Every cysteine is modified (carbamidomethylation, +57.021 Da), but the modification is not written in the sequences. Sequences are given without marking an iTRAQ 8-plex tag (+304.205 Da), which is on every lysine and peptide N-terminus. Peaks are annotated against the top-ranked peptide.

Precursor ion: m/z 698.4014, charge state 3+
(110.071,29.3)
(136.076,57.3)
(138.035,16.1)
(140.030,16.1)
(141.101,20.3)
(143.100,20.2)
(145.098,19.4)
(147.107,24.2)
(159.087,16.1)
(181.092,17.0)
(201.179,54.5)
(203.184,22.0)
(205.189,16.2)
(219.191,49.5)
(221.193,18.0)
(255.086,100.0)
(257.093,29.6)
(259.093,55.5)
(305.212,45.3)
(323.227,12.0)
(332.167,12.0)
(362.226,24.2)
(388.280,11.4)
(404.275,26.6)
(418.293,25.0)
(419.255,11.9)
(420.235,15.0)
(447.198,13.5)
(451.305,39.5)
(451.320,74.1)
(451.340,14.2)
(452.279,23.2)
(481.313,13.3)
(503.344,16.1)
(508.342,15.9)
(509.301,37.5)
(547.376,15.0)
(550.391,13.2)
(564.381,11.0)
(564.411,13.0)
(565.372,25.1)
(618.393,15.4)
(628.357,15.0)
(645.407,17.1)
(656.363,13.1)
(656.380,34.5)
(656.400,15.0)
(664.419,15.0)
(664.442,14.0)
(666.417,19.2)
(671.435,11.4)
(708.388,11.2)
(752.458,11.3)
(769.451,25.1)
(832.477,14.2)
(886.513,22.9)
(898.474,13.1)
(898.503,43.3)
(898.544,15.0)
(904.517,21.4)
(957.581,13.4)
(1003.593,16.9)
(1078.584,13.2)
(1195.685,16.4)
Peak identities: 451.320 is y1, 550.391 is y2, 664.419 is y3, 898.544 is y5, 509.301 is b2, 656.363 is b3, 769.451 is b4, 898.503 is b5, 1195.685 is b8, 1078.584 is b7-H2O, 481.313 is a2, 305.212 is intact tag
Interpretation: GFFIEPTVFSNVK
Conf.: 99%
Chemical formula: C86[13C]14H153N21[15N]2O25; Precursor mass error: +0.3 ppm; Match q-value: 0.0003; Source protein: aldehyde dehydrogenase (NAD(+)) (Ahy_B01g054897, A0A445AUI1); Organism: Arachis hypogaea; Observed mass: 2092.182 Da

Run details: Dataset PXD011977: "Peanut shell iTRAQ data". organism=Arachis hypogaea. Sample conditions: run type: fraction series; material: shell; extract: high-pH reversed-phase peptide fraction; itraq channels: mixed treatment conditions. Enzyme used for proteolysis: trypsin. The instrument in this experiment was TripleTOF 5600.